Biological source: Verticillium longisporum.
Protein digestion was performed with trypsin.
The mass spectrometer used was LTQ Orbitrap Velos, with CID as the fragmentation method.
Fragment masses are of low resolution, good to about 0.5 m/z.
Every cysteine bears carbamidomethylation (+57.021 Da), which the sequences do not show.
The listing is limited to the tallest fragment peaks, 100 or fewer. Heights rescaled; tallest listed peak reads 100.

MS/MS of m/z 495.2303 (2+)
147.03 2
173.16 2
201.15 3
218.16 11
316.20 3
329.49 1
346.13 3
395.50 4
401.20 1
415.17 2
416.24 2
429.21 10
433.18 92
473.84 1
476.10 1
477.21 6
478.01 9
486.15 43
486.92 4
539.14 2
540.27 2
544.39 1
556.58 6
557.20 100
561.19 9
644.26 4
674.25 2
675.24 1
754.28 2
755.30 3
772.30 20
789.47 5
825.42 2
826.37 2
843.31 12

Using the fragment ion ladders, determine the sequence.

Taking the precursor at m/z 495.2303 with its charge of 2+, we get a neutral mass of 988.446 Da.

y series, C-terminal end first, starting from the mass of water plus a proton (19.018):
y1 147.03: +128.01 = K/Q
y2 218.16: +71.13 = A
y3 346.13: +127.97 = K/Q
y4 433.18: +87.05 = S
y5 561.19: +128.01 = K/Q
y7 789.47: +228.28 = a gap that could be D + L/I, or E + V, or M + P, or N + N
What remains between the final y ion and the whole peptide (MH+)? 199.98 = a gap that could be A + E, or L/I + S, or T + V

b series, read from the N-terminus, beginning at a proton (1.007):
b(n) 316.20: +315.19 = a gap that could be E + W
b(n) 429.21: +113.01 = L/I
b(n) 557.20: +127.99 = K/Q
b(n) 644.26: +87.06 = S
b(n) 772.30: +128.04 = K/Q
b(n) 843.31: +71.01 = A
MH+ minus water minus the last b ion: 128.13 = K/Q

The complement of y 789.47 lies 115.21 from b 316.20: D

Partial sequence: (199.98 Da)DL(K/Q)S(K/Q)A(K/Q). Read L as L or I.

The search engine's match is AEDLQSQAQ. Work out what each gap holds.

199.98 Da is AE, whose residues add up to 200.080.
The peptide's calculated mass is 988.446 Da.

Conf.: 99%
Fragment annotation:
m/z 147.03: y1+
m/z 218.16: y2+
m/z 316.20: b3+
m/z 346.13: y3+
m/z 415.17: y4-H2O+
m/z 416.24: y4-NH3+
m/z 429.21: b4+
m/z 433.18: y4+
m/z 486.15: p-H2O++
m/z 557.20: b5+
m/z 561.19: y5+
m/z 644.26: b6+
m/z 754.28: b7-H2O+
m/z 755.30: b7-NH3+
m/z 772.30: b7+
m/z 789.47: y7+
m/z 843.31: b8+